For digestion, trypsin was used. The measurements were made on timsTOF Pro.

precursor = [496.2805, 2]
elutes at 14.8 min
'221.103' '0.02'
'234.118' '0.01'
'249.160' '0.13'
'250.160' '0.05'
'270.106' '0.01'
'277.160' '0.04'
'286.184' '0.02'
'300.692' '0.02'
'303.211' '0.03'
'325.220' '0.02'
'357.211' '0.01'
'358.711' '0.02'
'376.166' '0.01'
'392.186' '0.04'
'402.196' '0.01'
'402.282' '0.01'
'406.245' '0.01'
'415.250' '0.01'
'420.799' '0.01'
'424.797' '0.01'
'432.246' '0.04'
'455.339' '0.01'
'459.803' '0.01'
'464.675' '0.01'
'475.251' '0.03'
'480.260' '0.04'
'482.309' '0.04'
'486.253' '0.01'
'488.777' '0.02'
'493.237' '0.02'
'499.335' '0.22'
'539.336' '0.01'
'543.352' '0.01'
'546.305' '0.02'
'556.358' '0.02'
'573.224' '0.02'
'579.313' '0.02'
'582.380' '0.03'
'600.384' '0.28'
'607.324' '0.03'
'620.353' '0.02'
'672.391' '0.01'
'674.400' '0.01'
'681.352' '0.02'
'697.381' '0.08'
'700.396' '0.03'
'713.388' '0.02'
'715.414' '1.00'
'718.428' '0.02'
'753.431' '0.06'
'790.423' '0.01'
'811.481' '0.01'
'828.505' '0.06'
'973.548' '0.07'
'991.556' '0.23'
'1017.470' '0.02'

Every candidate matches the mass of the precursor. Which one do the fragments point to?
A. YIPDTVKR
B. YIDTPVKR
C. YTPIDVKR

B - YIDTPVKR.

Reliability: 99%
Peak assignments:
303.211	y2
402.282	y3
499.335	y4
600.384	y5
300.692	y5^2
715.414	y6
828.505	y7
277.160	b2
392.186	b3
493.237	b4
286.184	y2-17
482.309	y4-17
582.380	y5-18
811.481	y7-17
406.245	y7-17^2
249.160	a2
991.556	prec